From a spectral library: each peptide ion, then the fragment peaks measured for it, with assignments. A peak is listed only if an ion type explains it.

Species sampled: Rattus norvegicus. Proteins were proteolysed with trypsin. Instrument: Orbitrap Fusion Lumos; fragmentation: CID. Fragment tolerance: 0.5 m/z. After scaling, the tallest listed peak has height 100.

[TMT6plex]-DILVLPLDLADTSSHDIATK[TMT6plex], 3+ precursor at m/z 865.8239
345.18	10	b1
376.31	17	y1
457.39	13	y6++
477.34	28	y2
548.38	57	y3
549.34	9	y3 isotope
571.33	25	b3
595.06	30	y9++
652.59	13	y10++
661.43	46	y4
662.35	12	y4 isotope
670.45	58	b4
671.42	15	b4 isotope
688.08	9	y11++
744.62	36	y12++
755.23	9	b12++
776.45	54	y5
777.48	18	y5 isotope
783.50	100	b5
784.48	36	b5 isotope
802.07	9	y13++
859.90	8	parent-H2O+++
901.74	17	b15-H2O++
907.21	47	y15++
910.63	11	b15++
913.57	30	y6
914.52	10	y6 isotope
963.76	31	y16++
968.26	84	b16++
1000.55	21	y7
1001.61	10	y7 isotope
1013.36	18	y17++
1024.84	56	b17++
1060.31	27	b18++
1069.82	17	y18++
1087.60	18	y8
1088.65	10	y8 isotope
1108.67	32	b8
1109.70	18	b8 isotope
1126.41	11	y19++
1188.69	14	y9
1221.76	17	b9
1292.85	9	b10
1303.74	12	y10
1304.76	9	y10 isotope
1374.68	8	y11
1407.86	17	b11
1408.87	12	b11 isotope
Estimated confidence: high

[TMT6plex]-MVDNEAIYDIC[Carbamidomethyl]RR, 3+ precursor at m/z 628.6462
302.85	80	y4++
360.25	7	y5++
361.33	9	b1
409.84	15	b5++
441.82	8	y6++
445.35	8	b6++
460.16	11	b2
474.19	15	y3-NH3
491.25	7	y3
498.37	8	y7++
534.01	91	y8++
557.31	9	b3-H2O
575.24	61	b3
576.25	17	b3 isotope
587.32	9	y4-NH3
598.51	23	y9++
604.35	12	y4
622.96	16	parent-H2O+++
655.61	100	y10++
689.39	17	b4
702.29	21	y5-NH3
703.41	7	y5-NH3 isotope
762.41	22	y12++
790.30	8	a5
818.38	51	b5
819.40	24	b5 isotope
855.53	58	b12++
889.41	45	b6
890.45	15	b6 isotope
1002.51	21	b7
1003.44	10	b7 isotope
1280.57	27	b9
1281.58	22	b9 isotope
Estimated confidence: high

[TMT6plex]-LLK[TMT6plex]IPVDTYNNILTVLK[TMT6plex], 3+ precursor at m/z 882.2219
489.32	28	y2
588.35	22	y3
689.45	32	y4
802.54	60	y5
803.50	33	y5 isotope
808.48	24	b10++
922.14	100	b12++
978.75	59	b13++
1029.59	27	y7
Estimated confidence: high

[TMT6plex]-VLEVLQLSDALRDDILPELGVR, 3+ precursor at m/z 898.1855
444.32	28	y4
571.34	39	b3
670.43	77	y6 or b4
783.54	54	y7 or b5
841.72	100	b13++
890.16	25	b14-H2O++
955.59	41	y17++ or b15++
1011.93	85	y18++ or b16++
1024.75	26	b7
1061.66	41	y19++
1125.22	61	b18++
1126.67	46	y10
1182.86	83	y21++
1226.73	40	b9
Estimated confidence: high